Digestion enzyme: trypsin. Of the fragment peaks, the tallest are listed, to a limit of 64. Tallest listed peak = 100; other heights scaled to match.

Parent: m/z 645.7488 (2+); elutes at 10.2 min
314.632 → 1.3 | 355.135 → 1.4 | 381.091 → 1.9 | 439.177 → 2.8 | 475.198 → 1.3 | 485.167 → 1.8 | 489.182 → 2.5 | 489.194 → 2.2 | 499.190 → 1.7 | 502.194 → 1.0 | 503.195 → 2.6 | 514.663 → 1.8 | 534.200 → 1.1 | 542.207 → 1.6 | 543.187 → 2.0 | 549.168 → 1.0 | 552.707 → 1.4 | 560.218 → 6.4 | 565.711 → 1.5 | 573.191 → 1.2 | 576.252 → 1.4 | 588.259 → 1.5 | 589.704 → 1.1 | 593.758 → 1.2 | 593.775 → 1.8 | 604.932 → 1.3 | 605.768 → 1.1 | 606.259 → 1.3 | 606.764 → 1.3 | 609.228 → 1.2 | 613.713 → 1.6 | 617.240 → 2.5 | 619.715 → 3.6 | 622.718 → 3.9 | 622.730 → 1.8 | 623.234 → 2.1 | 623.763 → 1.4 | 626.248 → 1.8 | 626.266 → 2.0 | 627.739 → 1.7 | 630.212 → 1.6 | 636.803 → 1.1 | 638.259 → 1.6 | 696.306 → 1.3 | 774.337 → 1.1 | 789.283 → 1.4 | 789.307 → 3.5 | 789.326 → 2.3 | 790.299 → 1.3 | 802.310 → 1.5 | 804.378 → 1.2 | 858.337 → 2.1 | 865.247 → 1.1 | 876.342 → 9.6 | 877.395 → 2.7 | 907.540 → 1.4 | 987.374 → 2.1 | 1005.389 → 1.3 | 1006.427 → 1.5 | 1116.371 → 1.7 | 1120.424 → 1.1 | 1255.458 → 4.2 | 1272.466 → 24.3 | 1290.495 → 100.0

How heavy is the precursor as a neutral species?
The m/z less the proton mass (1.00728), all multiplied by 2, is 1289.483 Da.

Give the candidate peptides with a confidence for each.
- GNNESYHY(ph)AR (confidence 99%)

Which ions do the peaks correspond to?
1290.495 is precursor | 876.342 is y6 | 560.218 is y8++ | 789.307 is y5 | 503.195 is y7++ | 489.182 is y3 | 617.240 is y9++ | 858.337 is y6-H2O | 987.374 is y7-H2O | 626.248 is y4 | 514.663 is b8-NH3++ | 485.167 is b5-NH3 | 1116.371 is b9 | 802.310 is b7 | 1005.389 is y7 | 609.228 is y4-NH3 | 502.194 is b5